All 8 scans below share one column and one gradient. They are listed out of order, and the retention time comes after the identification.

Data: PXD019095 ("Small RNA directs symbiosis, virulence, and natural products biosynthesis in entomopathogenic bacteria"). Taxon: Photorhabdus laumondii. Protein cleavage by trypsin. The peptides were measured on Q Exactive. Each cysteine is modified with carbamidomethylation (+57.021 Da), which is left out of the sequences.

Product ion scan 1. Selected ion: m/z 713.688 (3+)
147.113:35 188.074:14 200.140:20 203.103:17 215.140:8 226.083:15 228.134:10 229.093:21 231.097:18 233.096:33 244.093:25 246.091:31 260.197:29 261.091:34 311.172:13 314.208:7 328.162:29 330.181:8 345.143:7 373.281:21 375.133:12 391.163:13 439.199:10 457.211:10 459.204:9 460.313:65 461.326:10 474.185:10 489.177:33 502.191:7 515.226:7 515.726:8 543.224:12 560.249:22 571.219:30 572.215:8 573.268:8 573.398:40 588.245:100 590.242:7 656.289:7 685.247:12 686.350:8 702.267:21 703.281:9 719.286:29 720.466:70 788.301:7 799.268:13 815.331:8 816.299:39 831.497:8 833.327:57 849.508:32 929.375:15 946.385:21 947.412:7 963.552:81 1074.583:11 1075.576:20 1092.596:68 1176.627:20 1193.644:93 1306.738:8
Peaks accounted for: 588.25 b5+, 1193.64 y10+, 963.55 y8+, 720.47 y6+, 1092.60 y9+, 460.31 y4+, 833.33 b7+, 573.40 y5+, 816.30 b7-NH3+, 147.11 y1+, 261.09 b2+, 233.10 a2+, 489.18 b4+, 849.51 y7+, 246.09 internal MN, 571.22 b5-NH3+, 719.29 b6+, 328.16 internal NNV, 260.20 y2+, 244.09 internal EN, 560.25 a5+, 373.28 y3+, 229.09 internal NN, 1075.58 y9-NH3+, 200.14 internal NI-CO, 231.10 internal TE, 203.10 internal TE-CO, 226.08 internal EN-H2O, 391.16 internal NEF, 375.13 b3+, 1074.58 y9-H2O+, 474.19 internal TENE, 457.21 internal ENNV, 228.13 internal NI, 459.20 internal NNVM, 1306.74 y11+, 215.14 internal IT, 831.50 y7-H2O+, 572.22 b5-NH3+ iso1, 314.21 internal LSL, 345.14 internal TEN
Proposed peptide: MENNVMNITENEFLSLIK
Assignment confidence: confident, 99%
Not ruled out: none in contention
Recorded at 77.9 min

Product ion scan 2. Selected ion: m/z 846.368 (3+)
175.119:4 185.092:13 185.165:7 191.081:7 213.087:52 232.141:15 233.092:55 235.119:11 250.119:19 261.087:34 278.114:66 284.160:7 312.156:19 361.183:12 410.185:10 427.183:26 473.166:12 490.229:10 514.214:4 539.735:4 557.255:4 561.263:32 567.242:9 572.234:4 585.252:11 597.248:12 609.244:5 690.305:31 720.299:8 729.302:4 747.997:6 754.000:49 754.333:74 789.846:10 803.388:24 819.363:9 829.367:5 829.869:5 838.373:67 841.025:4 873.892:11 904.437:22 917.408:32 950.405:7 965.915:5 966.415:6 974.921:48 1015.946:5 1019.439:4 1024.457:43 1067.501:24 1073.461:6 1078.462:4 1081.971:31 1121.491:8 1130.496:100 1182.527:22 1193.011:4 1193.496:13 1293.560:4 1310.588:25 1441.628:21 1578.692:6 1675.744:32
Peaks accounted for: 1130.50 y20++, 754.33 y20+++ iso1, 838.37 y14++, 278.11 b2+, 213.09 internal PD, 754.00 y20+++, 974.92 y17++, 261.09 b2-NH3+, 917.41 y16++, 1675.74 y14+, 561.26 y5+, 690.31 y6+, 1081.97 y19++, 427.18 internal PDVD, 1310.59 y11+, 1067.50 y9+, 803.39 y7+, 1182.53 y10+, 904.44 y8+, 1441.63 y12+, 312.16 internal PDV, 250.12 a2+, 232.14 y2+, 185.09 internal PD-CO, 361.18 y3+, 473.17 b4-NH3+, 585.25 internal PDVDSA, 235.12 internal PH, 873.89 y15++, 789.85 y13++, 490.23 y4+, 1121.49 y20-H2O++, 966.42 y17-NH3++, 1578.69 y13+, 1073.46 y19-NH3++, 609.24 internal PHMQD, 829.87 y14-H2O++ iso1, 829.37 y14-H2O++, 965.92 y17-H2O++, 1078.46 b10-H2O+, 539.74 b10-H2O++, 514.21 internal PDVDS, 572.23 b5-NH3+, 1293.56 y11-NH3+, 175.12 y1+
Proposed peptide: YNPDVDSAPHMQDYTLEAEEGR
Assignment confidence: confident, 99%
Not ruled out: none in contention
Recorded at 36.0 min

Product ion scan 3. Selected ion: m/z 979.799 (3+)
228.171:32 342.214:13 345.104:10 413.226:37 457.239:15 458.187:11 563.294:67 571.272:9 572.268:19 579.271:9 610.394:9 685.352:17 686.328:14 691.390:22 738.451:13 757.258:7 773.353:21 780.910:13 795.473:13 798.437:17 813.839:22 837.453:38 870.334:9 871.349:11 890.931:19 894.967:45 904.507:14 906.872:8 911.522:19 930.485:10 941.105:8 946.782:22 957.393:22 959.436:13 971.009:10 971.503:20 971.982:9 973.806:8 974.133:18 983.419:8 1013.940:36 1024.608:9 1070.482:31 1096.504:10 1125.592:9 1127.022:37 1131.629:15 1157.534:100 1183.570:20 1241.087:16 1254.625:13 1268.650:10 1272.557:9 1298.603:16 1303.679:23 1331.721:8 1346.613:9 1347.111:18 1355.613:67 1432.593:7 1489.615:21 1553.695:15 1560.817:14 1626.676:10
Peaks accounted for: 1157.53 y10+, 1355.61 y24++, 413.23 y3+, 1127.02 y20++, 1013.94 y18++, 228.17 b2+, 1070.48 y19++, 813.84 y14++, 957.39 y17++, 946.78 y25+++, 773.35 y7+, 1489.62 y13+, 1183.57 y21++, 890.93 b16++, 572.27 b5+, 911.52 b8+, 1347.11 y24-NH3++, 798.44 b7+, 685.35 b6+, 1298.60 y23++, 1241.09 y22++, 457.24 b4+, 686.33 y6+, 342.21 b3+, 959.44 y8+, 871.35 y15++, 458.19 internal NDDI, 1626.68 y14+, 345.10 internal NDD, 1346.61 y24-H2O++, 1024.61 b9+, 1272.56 y11+, 579.27 y10++, 906.87 y16++, 1432.59 y12+
Proposed peptide: VKNDDILILTADHGCDPTWSGTDHTR
Assignment confidence: confident, 99%
Not ruled out: none in contention
Recorded at 39.4 min

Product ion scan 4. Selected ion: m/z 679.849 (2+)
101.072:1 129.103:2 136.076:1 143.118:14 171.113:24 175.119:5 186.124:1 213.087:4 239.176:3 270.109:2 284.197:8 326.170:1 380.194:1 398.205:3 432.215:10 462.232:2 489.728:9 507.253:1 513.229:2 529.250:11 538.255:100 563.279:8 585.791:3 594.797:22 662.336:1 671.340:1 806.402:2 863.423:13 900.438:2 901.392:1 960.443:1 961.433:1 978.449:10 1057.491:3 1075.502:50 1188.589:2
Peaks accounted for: 538.26 y10++, 1075.50 y10+, 171.11 b2+, 594.80 y11++, 143.12 a2+, 863.42 y8+, 529.25 y10-H2O++, 978.45 y9+, 432.22 y8++, 489.73 y9++, 563.28 y5+, 284.20 b3+, 175.12 y1+, 213.09 internal PD, 398.21 internal PDGK, 1057.49 y10-H2O+, 585.79 y11-H2O++, 1188.59 y11+, 806.40 y7+, 270.11 internal PDG, 513.23 internal PDGKD, 462.23 y4+, 326.17 internal LPD, 186.12 internal GK, 960.44 y9-H2O+, 671.34 precursor-NH3++, 961.43 y9-H2O+ iso1
Proposed peptide: GILPDGKDTSAER
Assignment confidence: confident, 99%
Not ruled out: none in contention
Recorded at 20.0 min

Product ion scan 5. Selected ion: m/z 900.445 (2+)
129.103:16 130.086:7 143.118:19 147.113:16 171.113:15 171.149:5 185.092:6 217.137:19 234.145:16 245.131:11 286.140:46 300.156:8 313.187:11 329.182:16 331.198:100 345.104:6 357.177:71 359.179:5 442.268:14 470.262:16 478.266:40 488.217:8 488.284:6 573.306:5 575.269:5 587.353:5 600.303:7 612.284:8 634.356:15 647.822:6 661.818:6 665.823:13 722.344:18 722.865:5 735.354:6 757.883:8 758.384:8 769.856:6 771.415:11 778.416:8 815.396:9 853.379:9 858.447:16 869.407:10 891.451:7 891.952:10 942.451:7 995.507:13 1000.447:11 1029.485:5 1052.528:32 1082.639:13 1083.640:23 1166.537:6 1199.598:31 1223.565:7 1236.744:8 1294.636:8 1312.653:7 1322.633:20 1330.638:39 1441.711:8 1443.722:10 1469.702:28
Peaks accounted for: 331.20 y3+, 357.18 b4+, 286.14 b3+, 478.27 y4+, 1330.64 y12+, 1052.53 y10+, 1199.60 y11+, 1469.70 b14+, 1322.63 b13+, 143.12 a2+, 147.11 y1+, 470.26 b5+, 234.15 y2+, 858.45 y8+, 329.18 a4+, 129.10 y1-H2O+, 634.36 y6+, 171.11 b2+, 442.27 a5+, 995.51 y9+, 665.82 y12++, 771.42 y7+, 313.19 y3-H2O+, 1443.72 y13+, 891.95 precursor-H2O++ iso1, 815.40 y15++, 300.16 internal IDA, 758.38 y14++ iso1, 1294.64 a13+, 612.28 b12++, 1441.71 a14+, 757.88 y14++, 1223.57 b12+, 600.30 y11++, 891.45 precursor-H2O++, 130.09 y1-NH3+, 942.45 b9+, 661.82 b13++, 1166.54 b11+, 735.35 b14++, 185.09 internal PS, 1029.49 b10+
Proposed peptide: GIDAIMFGHSHGVFPSK
Assignment confidence: fairly confident, 90%
Not ruled out: none in contention
Apparently also in the isolation window: MINDDKPLWVVNQVK, charge 2, m/z 899.98; its peaks: 245.13 b2+, 359.18 b3+, 488.28 y4+, 587.35 y5+, 1082.64 y9+
Recorded at 45.0 min

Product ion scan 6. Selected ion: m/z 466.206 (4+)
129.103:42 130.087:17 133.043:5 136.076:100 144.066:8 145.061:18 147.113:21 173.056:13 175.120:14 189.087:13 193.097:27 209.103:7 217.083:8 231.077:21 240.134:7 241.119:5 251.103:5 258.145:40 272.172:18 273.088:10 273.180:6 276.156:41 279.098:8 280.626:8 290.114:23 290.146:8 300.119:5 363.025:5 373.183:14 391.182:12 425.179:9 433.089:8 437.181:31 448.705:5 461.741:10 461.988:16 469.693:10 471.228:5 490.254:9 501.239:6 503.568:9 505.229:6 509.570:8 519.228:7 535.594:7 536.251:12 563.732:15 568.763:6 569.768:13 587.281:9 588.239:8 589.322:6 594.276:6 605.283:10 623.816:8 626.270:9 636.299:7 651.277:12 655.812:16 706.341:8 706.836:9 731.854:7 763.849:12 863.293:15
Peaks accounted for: 136.08 imm. Y, 129.10 y1-H2O+, 276.16 y2+, 258.15 y2-H2O+, 147.11 y1+, 145.06 a2+, 130.09 y1-NH3+, 655.81 y11++, 563.73 b10++, 189.09 internal DT-CO, 173.06 b2+, 569.77 y9++, 391.18 y3+, 763.85 y13++, 605.28 y10++, 490.25 y4+, 706.84 y12++ iso1, 623.82 y11-CH4SO++, 217.08 internal DT, 279.10 internal YD, 509.57 y13+++, 706.34 y12++, 731.85 y13-CH4SO++, 209.10 internal AH, 501.24 y8++, 589.32 y5+, 251.10 internal YD-CO, 471.23 y12+++
Proposed peptide: DGYDTTAHHQM[Oxidation]VVDEK
Assignment confidence: confident, 99%
Not ruled out: none in contention
Apparently also in the isolation window: GTHEYCDVM[Oxidation]DR, charge 3, m/z 466.85; its peaks: 175.12 y1+, 290.15 y2+, 425.18 b4+, 437.18 y3+, 536.25 y4+, 588.24 b5+, 651.28 y5+, 863.29 b7+
Recorded at 13.1 min

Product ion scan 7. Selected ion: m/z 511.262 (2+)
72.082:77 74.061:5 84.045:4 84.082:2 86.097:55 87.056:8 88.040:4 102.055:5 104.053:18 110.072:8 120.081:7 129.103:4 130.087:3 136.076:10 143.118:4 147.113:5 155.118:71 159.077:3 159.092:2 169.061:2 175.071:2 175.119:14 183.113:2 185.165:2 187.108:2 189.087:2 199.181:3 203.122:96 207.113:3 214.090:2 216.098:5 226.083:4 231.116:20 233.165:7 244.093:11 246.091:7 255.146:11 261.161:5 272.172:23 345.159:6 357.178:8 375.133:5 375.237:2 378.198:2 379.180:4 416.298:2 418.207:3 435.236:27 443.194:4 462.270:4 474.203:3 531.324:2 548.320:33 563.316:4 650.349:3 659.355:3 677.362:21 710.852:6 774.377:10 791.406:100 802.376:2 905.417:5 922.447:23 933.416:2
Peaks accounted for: 791.41 y6+, 203.12 a2+, 72.08 imm. V, 86.10 imm. L/I, 548.32 y4+, 435.24 y3+, 922.45 y7+, 272.17 y2+, 677.36 y5+, 231.12 b2+, 104.05 imm. M, 175.12 y1+, 244.09 internal NE, 255.15 y2-NH3+, 774.38 y6-NH3+, 136.08 imm. Y, 87.06 imm. N, 357.18 internal NEL, 246.09 internal MN, 345.16 b3+, 375.13 internal MNE, 905.42 y7-NH3+, 216.10 internal NE-CO, 102.06 imm. E, 84.05 imm. E-H2O, 226.08 internal NE-H2O, 418.21 y3-NH3+, 659.36 y5-H2O+, 474.20 b4+
Proposed peptide: VMNELYPR
Assignment confidence: confident, 99%
Not ruled out: none in contention
Apparently also in the isolation window: IFILHADHEQNASTSTVR, charge 4, m/z 510.51; its peaks: 261.16 b2+, 375.24 y3+, 462.27 y4+, 563.32 y5+, 650.35 y6+
Recorded at 26.9 min

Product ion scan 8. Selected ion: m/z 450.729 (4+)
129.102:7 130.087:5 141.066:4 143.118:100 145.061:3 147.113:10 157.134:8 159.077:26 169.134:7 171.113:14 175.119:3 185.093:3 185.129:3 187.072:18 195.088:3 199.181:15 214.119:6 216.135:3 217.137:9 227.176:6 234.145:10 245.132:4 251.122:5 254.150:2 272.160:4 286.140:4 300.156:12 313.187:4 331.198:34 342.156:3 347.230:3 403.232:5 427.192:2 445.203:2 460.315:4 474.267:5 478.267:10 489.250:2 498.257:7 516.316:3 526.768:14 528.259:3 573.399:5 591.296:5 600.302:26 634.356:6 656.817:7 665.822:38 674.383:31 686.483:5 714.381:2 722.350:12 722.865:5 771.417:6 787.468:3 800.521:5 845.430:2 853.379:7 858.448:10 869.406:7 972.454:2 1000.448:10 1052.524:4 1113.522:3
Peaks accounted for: 143.12 a2+, 665.82 y12++, 331.20 y3+, 600.30 y11++, 159.08 internal DA-CO, 187.07 internal DA, 526.77 y10++, 171.11 b2+, 300.16 internal IDA, 234.15 y2+, 478.27 y4+, 858.45 y8+, 147.11 y1+, 217.14 internal IM-CO, 157.13 internal AI-CO, 129.10 y1-H2O+, 498.26 y9++, 656.82 y12-H2O++, 634.36 y6+, 771.42 y7+, 130.09 y1-NH3+, 591.30 y11-H2O++, 313.19 y3-H2O+, 1052.52 y10+, 245.13 internal IM, 286.14 b3+, 185.13 internal AI, 195.09 internal GH, 342.16 internal FGH, 216.14 y2-H2O+, 185.09 internal PS, 489.25 y9-H2O++
Proposed peptide: GIDAIMFGHSHGVFPSK
Assignment confidence: confident, 99%
Not ruled out: none in contention
Recorded at 45.1 min